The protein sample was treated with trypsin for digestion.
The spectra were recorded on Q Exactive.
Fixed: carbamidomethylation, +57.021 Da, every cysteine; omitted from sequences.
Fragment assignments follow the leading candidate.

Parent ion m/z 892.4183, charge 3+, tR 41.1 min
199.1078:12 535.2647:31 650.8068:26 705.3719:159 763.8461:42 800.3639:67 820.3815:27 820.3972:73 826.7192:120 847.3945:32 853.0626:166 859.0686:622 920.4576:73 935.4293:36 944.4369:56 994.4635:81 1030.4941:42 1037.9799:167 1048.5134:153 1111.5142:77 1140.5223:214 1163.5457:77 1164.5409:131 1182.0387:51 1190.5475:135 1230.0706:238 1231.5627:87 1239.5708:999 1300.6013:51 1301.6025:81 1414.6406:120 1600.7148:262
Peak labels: 535.2647 (y4), 705.3719 (y6 +GL), 920.4576 (y8 +TN), 1048.5134 (y9 +Q), 1163.5457 (y10 +D), 1300.6013 (y11 +H), 650.8068 (y11^2+), 1414.6406 (y12 +N), 800.3639 (y14^2+ +GQ), 994.4635 (y18^2+), 1037.9799 (y19^2+ +S), 1111.5142 (y20^2+ +F), 1190.5475 (y22^2+ +TG), 199.1078 (b2 +TP), 935.4293 (y17-NH3^2+), 1182.0387 (y22-NH3^2+), 1230.0706 (y23-H2O^2+)
Peptide matches:
1) TPPTGFSTSSIGQNHDQTNGLSLCR, probability 99%
Calculated mass: 2674.2405 Da
Mass error: -2.8 ppm
Share of listed intensity explained: 34%
Bond coverage: 13 of 24
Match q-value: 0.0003